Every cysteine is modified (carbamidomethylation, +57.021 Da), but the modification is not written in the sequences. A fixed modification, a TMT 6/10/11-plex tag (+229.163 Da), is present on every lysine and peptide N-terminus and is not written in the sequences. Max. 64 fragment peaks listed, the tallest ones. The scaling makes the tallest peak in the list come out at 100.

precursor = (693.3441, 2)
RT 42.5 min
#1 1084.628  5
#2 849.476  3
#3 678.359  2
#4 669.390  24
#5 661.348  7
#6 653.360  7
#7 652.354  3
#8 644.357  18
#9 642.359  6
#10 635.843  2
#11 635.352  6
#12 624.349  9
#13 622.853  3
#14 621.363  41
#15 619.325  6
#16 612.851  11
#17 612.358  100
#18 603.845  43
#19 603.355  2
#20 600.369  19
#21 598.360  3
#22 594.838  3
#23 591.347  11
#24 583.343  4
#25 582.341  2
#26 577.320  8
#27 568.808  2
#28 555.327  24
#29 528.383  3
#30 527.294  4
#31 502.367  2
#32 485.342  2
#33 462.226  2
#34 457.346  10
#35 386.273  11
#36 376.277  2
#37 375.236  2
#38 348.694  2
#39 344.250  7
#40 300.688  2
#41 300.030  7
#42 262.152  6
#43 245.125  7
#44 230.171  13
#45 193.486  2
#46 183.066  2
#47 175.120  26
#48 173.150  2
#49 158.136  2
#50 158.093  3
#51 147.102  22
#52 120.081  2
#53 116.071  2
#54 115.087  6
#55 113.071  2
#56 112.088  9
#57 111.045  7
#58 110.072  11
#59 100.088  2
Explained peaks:
175.120	y1
262.152	y2
375.236	y3
619.325	y5
386.273	b1
485.342	b2
600.369	b3
158.093	y1-NH3
245.125	y2-NH3
555.327	y5-CH4SO
583.343	b3-NH3
669.390	b4-H3PO4
457.346	a2
644.357	prec-H3PO4²⁺
661.348	prec-CH4SO²⁺
112.088	imm(R-NH3)
230.171	intact tag
Candidate sequences:
1. RVDS(+79.97)PM(+15.99)LSR (very strong, 99%)
Modified residues: phosphorylation on S4 and oxidation on M6; Mass error: -0.0 ppm; Intensity explained: 34%; Source protein: Serine/threonine-protein kinase BRSK1 (Brsk1, Q5RJI5); Species: Mus musculus; Stretches of unproven order: P5-M6

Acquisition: The sample originates from Mus musculus. Sample details: method: TMT labelled, phosphopeptide enrichment, LC-MS/MS. Digestion protease: trypsin. MS/MS fragmentation: HCD.